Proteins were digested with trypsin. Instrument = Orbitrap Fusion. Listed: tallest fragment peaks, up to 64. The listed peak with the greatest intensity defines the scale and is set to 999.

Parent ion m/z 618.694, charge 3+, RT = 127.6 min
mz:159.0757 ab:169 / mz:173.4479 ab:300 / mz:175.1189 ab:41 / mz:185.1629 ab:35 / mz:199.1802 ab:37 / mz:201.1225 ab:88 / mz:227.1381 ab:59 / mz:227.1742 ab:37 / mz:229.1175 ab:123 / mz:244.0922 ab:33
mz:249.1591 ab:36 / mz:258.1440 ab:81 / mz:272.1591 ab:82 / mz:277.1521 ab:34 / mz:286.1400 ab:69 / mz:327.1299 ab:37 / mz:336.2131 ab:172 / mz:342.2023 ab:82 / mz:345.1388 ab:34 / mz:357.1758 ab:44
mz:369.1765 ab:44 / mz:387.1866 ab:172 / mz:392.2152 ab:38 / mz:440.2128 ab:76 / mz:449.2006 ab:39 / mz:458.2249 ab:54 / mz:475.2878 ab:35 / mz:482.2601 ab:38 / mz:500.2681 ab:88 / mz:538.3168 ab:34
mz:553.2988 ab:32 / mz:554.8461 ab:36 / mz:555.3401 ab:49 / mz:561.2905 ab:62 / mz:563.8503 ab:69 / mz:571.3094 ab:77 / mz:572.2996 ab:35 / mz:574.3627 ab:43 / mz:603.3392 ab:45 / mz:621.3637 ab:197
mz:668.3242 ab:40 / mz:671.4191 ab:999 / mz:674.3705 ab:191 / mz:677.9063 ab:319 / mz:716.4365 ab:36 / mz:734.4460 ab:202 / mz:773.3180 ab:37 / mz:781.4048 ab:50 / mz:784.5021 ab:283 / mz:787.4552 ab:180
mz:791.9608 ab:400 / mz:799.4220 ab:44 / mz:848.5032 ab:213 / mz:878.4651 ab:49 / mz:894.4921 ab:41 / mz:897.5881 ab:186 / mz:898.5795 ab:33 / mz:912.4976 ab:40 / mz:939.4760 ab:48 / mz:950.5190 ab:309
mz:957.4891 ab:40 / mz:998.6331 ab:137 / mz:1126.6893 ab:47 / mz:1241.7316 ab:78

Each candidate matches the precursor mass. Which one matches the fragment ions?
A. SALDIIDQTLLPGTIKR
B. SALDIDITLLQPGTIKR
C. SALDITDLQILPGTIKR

Answer: A

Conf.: high, 99%
Marked peaks: 159.08 [b2+], 175.12 [y1+], 199.18 [internal II-CO], 201.12 [internal LD-CO], 227.17 [internal II], 229.12 [internal LD], 244.09 [internal DQ], 272.16 [b3+], 327.13 [internal DQT-H2O], 336.21 [y6++], 342.20 [internal LDI], 345.14 [internal DQT], 357.18 [internal IDQ], 369.18 [b4-H2O+], 387.19 [b4+], 458.22 [internal IDQT], 482.26 [b5-H2O+], 500.27 [b5+], 554.85 [y10-H2O++], 555.34 [y10-NH3++], 563.85 [y10++], 574.36 [y5+], 621.36 [y11++], 671.42 [y6+], 677.91 [y12++], 734.45 [y13++], 784.50 [y7+], 791.96 [y14++], 848.50 [y15++], 897.59 [y8+], 939.48 [b9-H2O+], 957.49 [b9+], 998.63 [y9+], 1126.69 [y10+]